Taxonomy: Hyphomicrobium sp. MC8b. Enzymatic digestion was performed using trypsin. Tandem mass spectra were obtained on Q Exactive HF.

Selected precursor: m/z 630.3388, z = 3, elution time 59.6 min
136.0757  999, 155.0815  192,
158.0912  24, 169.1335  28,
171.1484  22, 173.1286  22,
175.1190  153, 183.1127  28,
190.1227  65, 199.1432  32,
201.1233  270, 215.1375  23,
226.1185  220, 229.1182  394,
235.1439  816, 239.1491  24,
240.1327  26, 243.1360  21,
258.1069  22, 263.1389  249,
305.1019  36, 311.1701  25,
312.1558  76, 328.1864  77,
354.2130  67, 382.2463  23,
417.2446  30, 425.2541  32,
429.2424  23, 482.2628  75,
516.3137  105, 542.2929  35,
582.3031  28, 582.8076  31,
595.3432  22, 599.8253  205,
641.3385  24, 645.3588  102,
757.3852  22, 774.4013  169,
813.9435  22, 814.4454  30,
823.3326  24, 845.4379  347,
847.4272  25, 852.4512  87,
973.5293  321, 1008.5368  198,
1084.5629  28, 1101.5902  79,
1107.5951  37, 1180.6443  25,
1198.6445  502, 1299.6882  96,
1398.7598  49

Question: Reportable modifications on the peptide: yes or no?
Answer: No, nothing to report.

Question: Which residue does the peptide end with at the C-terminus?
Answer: Residue: arginine (R).

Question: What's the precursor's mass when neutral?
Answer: With 1.00728 as the proton mass, (m/z − 1.00728) × 3 = 1887.995 Da.

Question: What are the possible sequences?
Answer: YVVEVTPQKAEEVLER - 99%

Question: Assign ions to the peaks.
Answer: Y immonium at 136.0757; y1-NH3 at 158.0912; internal-VV-CO at 171.1484; internal-VT-CO at 173.1286; y1 at 175.1190; internal-VT-H2O at 183.1127; internal-VV at 199.1432; internal-VT at 201.1233; internal-LE-CO at 215.1375; internal-PQ at 226.1185; internal-VE at 229.1182; a2 at 235.1439; internal-LE at 243.1360; b2 at 263.1389; internal-VVE at 328.1864; internal-PQK at 354.2130; y3 at 417.2446; internal-PQKA at 425.2541; y4 at 516.3137; y9-H2O++ at 542.2929; y10++ at 599.8253; y11-H2O++ at 641.3385; y5 at 645.3588; y6 at 774.4013; y14++ at 813.9435; y14++ 13C at 814.4454; y7 at 845.4379; y8 at 973.5293; y9-NH3 at 1084.5629; y9 at 1101.5902; y10 at 1198.6445; y11 at 1299.6882; y12 at 1398.7598

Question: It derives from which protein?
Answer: Phosphoribosylformylglycinamidine synthase subunit PurL (purL, A0A1I7N3H2, Hyphomicrobium facile), residues 677 to 692; number of other genes with the same peptide: 1.

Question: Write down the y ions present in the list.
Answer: y1, y3, y4, y5, y6, y7, y8, y9, y10, y11, y12 and y14.

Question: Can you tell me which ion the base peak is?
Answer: The annotation at m/z 136.0757 is Y immonium, which stands for the immonium ion of tyrosine.

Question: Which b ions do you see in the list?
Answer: b2.